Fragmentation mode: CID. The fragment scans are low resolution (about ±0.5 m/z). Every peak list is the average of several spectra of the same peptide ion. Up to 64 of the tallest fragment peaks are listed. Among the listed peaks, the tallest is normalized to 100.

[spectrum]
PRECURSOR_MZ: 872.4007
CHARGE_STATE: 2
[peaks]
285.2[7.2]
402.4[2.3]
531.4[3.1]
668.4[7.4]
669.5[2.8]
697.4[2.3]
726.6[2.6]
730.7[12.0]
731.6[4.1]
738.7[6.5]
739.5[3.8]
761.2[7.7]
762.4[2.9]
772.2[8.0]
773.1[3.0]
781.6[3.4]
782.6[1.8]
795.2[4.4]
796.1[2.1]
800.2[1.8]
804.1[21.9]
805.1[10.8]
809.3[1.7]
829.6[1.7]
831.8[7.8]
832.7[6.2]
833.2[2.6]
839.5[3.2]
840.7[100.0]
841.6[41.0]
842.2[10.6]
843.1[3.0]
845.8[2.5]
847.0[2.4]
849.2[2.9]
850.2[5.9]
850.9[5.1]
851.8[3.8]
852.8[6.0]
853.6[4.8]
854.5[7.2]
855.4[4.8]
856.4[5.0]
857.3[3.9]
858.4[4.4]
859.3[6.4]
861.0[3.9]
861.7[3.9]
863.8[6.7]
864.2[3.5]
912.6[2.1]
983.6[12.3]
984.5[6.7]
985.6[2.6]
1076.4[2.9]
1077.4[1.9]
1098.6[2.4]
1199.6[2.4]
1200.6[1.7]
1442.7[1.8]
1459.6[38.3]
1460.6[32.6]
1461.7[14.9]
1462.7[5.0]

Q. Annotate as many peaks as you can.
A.
* 402.4 = y3
* 531.4 = y4
* 668.4 = y5
* 781.6 = y6
* 912.6 = y7
* 983.6 = y8
* 1098.6 = y9
* 1199.6 = y10
* 1459.6 = y12
* 730.7 = y12^2
* 804.1 = y13^2
* 761.2 = b6
* 1076.4 = b9
* 1442.7 = y12-17
* 669.5 = y5 M+1
* 782.6 = y6 M+1
* 984.5 = y8 M+1
* 1077.4 = b9 M+1
* 1200.6 = y10 M+1
* 1460.6 = y12 M+1

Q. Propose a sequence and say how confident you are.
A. HM(ox)PYTDAMIHEVQR (confidence 99%)

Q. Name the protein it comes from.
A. Cytochrome P450 2C7 (Cyp2c7, P05179), residues 344 to 357.

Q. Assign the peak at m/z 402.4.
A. m/z 402.4, ion y3, the last 3 residues (VQR), charge 1+.

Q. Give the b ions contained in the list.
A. b6 and b9.

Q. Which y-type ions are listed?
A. y3, y4, y5, y6, y7, y8, y9, y10, y12 and y13.